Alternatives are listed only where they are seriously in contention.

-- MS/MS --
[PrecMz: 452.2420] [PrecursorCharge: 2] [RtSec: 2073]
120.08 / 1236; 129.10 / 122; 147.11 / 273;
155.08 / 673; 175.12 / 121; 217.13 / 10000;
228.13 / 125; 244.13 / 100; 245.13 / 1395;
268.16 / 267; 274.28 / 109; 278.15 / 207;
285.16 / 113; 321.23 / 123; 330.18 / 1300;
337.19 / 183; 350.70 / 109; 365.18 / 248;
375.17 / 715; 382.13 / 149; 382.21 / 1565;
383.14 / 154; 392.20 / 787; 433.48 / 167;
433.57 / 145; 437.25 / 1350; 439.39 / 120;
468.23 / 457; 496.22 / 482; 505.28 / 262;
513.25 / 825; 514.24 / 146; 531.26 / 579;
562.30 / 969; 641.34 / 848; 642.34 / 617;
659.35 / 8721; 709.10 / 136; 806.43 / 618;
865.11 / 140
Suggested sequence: PFPGLNMK
Conf.: 99%
PTMs: none | Formula: C42H66N10O10S | Theoretical neutral mass: 902.4684 Da | Precursor error: +1.1 ppm | Share of listed intensity explained: 84% | Bond coverage: 7 of 7 | Source protein: Probable serine carboxypeptidase CPVL (CPVL, Q9H3G5) | Organism: Homo sapiens | Precursor neutral mass: 902.469 Da
Fragment ions: 120.08 -> immonium F | 129.10 -> y1-H2O | 147.11 -> y1 | 155.08 -> int. PG | 217.13 -> a2 | 228.13 -> int. LN | 245.13 -> b2 | 268.16 -> int. PGL | 278.15 -> y2 | 285.16 -> int. GLN | 330.18 -> y6^2 | 375.17 -> y3-NH3 | 382.21 -> int. PGLN | 392.20 -> y3 | 505.28 -> y4 | 513.25 -> int. PGLNM | 562.30 -> y5 | 642.34 -> y6-NH3 | 659.35 -> y6 | 806.43 -> y7

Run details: Organism of origin: Homo sapiens. Fragmentation by HCD.